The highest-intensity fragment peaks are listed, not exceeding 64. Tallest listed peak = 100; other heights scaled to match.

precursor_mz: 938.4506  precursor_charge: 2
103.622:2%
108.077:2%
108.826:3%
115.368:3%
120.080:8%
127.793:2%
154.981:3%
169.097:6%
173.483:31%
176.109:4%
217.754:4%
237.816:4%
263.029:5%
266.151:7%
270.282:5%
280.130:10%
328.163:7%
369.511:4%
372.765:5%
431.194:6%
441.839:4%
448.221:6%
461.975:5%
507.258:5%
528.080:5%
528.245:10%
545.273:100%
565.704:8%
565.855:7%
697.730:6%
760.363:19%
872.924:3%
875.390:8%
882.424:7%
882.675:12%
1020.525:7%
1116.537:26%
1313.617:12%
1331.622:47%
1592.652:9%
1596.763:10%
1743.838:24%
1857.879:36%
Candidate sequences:
  GQAATM[+15.9949]EGIGAIGGTPPAFN | high, 90%
Modifications: oxidation on M6; Theoretical neutral mass: 1874.8833 Da; Precursor error: +1.8 ppm; Share of listed intensity explained: 62%; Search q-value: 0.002; Neutral mass: 1874.887 Da
Explained peaks: 120.080 = imm F | 169.097 = internal PA | 266.151 = internal PPA | 280.130 = y(2) | 328.163 = b(4) | 431.194 = y(4)-NH3 | 448.221 = y(4) | 528.245 = y(5)-NH3 | 545.273 = y(5) | 760.363 = y(8) | 875.390 = b(9) | 1116.537 = b(12) | 1313.617 = b(15)-H2O | 1331.622 = b(15) | 1596.763 = b(18) | 1743.838 = b(19)

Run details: Organism(s): Homo sapiens. The sample: run type: fraction series; strain: SK-N-MC expressing HLA-A*02:01; material: cells; health: Ewing sarcoma; treatment: untreated; extract: HLA class I peptides (bb7.2 immunoprecipitation); fraction: 3. These peptides were analyzed without prior protease digestion. The experiment used Orbitrap Fusion as its mass spectrometer.